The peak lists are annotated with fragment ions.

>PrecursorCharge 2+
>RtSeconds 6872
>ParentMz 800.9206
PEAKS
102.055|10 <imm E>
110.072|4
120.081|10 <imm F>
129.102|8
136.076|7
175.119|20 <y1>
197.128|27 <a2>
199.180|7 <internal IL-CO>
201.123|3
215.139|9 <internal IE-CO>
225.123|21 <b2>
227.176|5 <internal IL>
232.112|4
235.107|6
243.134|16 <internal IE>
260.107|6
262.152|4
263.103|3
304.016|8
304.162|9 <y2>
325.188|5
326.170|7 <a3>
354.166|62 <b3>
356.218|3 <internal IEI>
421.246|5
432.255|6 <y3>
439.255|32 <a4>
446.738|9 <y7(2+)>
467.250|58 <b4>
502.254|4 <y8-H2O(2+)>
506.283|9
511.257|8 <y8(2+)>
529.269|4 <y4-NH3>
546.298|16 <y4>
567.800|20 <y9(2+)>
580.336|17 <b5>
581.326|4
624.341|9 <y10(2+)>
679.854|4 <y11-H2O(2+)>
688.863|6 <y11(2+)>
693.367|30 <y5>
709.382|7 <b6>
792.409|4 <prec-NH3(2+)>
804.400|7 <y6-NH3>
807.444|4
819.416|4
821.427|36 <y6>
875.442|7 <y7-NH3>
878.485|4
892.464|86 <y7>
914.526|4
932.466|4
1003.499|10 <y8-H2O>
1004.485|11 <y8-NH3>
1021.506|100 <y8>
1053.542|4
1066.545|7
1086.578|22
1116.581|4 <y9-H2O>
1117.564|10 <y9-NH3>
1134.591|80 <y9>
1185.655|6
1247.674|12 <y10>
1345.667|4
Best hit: [-17.0265]-QIEILEAQFNKER (0.99)
Modifications: cyclisation to pyroglutamate on the N-terminus | Bond coverage: 11 of 12 | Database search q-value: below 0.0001 | Observed mass: 1599.827 Da | Residues whose order the peaks leave open: Q1-I2

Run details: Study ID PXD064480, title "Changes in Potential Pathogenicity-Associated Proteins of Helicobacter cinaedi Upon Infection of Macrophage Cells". The sample was obtained from Helicobacter cinaedi CCUG 18818 = ATCC BAA-847. The sample: strain: ATCC BAA-847. Digestion: trypsin. Mass spectrometer: Q Exactive HF.